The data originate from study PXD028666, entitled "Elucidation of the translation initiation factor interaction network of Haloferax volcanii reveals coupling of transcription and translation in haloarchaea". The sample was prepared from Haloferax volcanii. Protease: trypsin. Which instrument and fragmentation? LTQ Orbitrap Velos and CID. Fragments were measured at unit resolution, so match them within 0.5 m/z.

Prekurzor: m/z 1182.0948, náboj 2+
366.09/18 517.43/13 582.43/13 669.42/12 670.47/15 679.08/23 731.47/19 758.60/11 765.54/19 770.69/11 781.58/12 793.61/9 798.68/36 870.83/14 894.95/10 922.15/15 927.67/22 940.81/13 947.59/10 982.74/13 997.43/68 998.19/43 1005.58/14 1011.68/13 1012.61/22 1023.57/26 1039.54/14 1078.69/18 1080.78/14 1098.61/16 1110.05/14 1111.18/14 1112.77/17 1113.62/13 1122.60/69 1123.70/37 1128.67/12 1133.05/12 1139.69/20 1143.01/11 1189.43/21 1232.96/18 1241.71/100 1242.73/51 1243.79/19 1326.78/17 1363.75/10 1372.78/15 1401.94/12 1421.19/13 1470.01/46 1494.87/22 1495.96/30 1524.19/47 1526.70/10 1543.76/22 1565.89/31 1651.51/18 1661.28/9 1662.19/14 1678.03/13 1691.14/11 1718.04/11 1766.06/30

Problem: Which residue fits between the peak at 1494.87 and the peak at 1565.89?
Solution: Measured gap 71.02 versus residue mass 71.04: a match to alanine (A).

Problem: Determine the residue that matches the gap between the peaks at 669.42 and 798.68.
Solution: The gap amounts to 129.26; the matching residue is glutamate (E) at residue mass 129.04.

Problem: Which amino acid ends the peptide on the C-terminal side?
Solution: It is arginine (R).

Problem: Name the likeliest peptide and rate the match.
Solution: AAVEAAREAGLSDVETFETIQR (prob. 0.99)

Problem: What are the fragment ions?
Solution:
517.43: y4
793.61: y6
1023.57: y8
1122.60: y9
1494.87: y13
1565.89: y14
997.43: y18++
669.42: b7
798.68: b8
1039.54: b11
1241.71: b13
1470.01: b15
1718.04: b17
1005.58: y8-H2O
781.58: b8-NH3
1011.68: a11
1123.70: y9 isotope
1242.73: b13 isotope

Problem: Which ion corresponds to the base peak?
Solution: Ion b13 is the peak at m/z 1241.71: the first 13 residues (AAVEAAREAGLSD), charge 1+.

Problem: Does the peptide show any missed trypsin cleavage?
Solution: 1, after R7.

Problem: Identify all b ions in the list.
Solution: b7, b8, b11, b13, b15 and b17.

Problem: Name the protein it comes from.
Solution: Methyltransferase domain-containing protein (JK351_01380, A0A8T5C6P6), residues 192 to 213 (not unique: other genes encoding it, 1).